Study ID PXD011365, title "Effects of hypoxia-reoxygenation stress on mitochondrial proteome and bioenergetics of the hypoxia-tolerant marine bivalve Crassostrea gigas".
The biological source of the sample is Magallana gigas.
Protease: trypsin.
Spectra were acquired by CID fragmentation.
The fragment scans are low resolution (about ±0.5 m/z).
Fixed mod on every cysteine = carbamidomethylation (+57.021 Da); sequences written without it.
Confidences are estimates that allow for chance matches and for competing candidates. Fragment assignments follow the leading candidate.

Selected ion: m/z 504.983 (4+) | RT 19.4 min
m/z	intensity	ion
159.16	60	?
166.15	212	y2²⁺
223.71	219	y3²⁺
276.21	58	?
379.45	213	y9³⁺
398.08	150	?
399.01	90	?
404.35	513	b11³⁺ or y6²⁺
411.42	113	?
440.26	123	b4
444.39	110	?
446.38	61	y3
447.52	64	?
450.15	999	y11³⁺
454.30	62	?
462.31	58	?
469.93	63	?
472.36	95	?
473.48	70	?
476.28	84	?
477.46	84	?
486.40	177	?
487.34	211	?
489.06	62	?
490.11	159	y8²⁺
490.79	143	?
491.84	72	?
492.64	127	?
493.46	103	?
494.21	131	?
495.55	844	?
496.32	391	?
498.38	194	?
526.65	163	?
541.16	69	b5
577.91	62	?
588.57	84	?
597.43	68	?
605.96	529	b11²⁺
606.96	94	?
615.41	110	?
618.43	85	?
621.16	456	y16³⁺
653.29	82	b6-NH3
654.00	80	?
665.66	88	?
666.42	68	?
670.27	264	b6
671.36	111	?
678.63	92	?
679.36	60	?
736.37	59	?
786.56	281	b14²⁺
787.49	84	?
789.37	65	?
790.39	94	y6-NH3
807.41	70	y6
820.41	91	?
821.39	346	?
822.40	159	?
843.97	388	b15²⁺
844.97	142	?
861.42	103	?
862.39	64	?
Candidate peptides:
* RPGETEPDRGDMTEDRR (0.99)
Chemical formula: C78H129N29O32S
Calculated mass: 2015.9079 Da
Intensity explained: 45%
Cleavages seen: 9 of 16
Measured neutral mass: 2015.903 Da
Order not fixed by the main ion series: P2-E4, P7-D8, G10-D11, M12-E14